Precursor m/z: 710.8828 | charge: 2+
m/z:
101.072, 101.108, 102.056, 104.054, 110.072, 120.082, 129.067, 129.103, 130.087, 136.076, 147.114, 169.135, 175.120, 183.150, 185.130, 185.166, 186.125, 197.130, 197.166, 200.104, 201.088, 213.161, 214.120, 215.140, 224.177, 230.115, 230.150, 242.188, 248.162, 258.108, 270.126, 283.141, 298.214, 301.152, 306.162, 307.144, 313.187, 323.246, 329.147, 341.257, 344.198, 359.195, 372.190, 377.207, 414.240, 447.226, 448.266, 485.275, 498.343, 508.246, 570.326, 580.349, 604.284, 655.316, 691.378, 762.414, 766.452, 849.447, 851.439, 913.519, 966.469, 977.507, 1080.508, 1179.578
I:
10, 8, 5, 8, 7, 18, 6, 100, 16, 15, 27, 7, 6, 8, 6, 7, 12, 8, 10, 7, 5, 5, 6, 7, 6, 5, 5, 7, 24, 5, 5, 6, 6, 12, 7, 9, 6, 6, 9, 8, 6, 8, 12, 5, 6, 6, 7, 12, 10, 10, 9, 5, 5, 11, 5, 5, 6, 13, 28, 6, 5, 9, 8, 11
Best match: KLVNDPVFMETK (0.99)
Modifications: none | Monoisotopic mass: 1419.7432 Da | Cleavages seen: 9 of 11 | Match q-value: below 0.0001 | Taxon: Candida albicans | Measured neutral mass: 1419.751 Da | Order not shown by the fragments: K1-L2, P6-V7
Identified fragments: 147.114 is y1 | 248.162 is y2 | 377.207 is y3 | 508.246 is y4 | 655.316 is y5 | 851.439 is y7 | 966.469 is y8 | 1080.508 is y9 | 1179.578 is y10 | 242.188 is b2 | 341.257 is b3 | 570.326 is b5 | 766.452 is b7 | 913.519 is b8 | 129.103 is y1-H2O | 130.087 is y1-NH3 | 230.150 is y2-H2O | 359.195 is y3-H2O | 224.177 is b2-H2O | 323.246 is b3-H2O | 101.108 is a1 | 344.198 is int. PVF | 604.284 is int. PVFME | 102.056 is immonium E | 104.054 is immonium M | 120.082 is immonium F
Looks chimeric with: AGAELQSATSAAVSR/2 at m/z 709.87, with 129.067 is b2 | 175.120 is y1 | 200.104 is b3 | 329.147 is b4 | 691.378 is y7 | 762.414 is y8 | 849.447 is y9 | 977.507 is y10

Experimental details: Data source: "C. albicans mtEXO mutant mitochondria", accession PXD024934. The sample was taken from Candida albicans. Experimental condition: material: isolated mitochondria; extract: FASP trypsin digest. enzyme=trypsin. Mass spectrometer LTQ Orbitrap Elite, fragmentation HCD.